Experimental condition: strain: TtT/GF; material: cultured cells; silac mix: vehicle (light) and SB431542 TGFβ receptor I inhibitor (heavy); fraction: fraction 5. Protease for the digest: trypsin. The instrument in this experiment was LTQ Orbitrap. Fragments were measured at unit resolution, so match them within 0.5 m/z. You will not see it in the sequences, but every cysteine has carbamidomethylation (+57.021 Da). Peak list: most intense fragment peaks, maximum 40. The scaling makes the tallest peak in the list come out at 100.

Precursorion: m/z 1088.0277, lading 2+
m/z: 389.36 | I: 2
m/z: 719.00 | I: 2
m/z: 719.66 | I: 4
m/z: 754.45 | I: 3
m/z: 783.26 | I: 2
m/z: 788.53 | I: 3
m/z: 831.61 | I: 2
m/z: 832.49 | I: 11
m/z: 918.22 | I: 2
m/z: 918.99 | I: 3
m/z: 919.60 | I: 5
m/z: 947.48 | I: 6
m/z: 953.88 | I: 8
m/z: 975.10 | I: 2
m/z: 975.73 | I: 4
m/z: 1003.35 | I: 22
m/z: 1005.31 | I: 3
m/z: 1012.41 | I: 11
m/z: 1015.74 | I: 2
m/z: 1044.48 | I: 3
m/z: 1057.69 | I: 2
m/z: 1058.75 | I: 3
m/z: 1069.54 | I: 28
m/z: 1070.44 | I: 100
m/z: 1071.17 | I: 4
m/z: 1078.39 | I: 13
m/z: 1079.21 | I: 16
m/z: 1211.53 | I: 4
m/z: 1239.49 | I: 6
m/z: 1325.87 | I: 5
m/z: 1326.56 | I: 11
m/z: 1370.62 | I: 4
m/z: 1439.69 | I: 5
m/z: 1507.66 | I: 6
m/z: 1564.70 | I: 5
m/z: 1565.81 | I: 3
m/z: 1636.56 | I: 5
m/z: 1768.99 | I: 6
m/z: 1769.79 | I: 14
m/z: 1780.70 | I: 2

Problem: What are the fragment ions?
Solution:
  389.36 y3 +HVK(+6)
  832.49 y7
  947.48 y8 +D
  1239.49 y10 +YE
  1370.62 y11 +M
  1507.66 y12 +H
  754.45 y12++
  918.99 y15++ +TVE
  975.73 y16++ +L
  1012.41 b17++
  788.53 b7-NH3
  1211.53 b10-NH3
  1326.56 b11-NH3
  1439.69 b12-NH3
  1769.79 b15-NH3
  953.88 b16-NH3++ or b16-H2O++
  1079.21 precursor-H2O++

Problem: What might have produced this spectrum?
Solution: QPLTVEHMYEDISQDHVK(+6) (firm)

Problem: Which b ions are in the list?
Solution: b17.

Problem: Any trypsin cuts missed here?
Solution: No.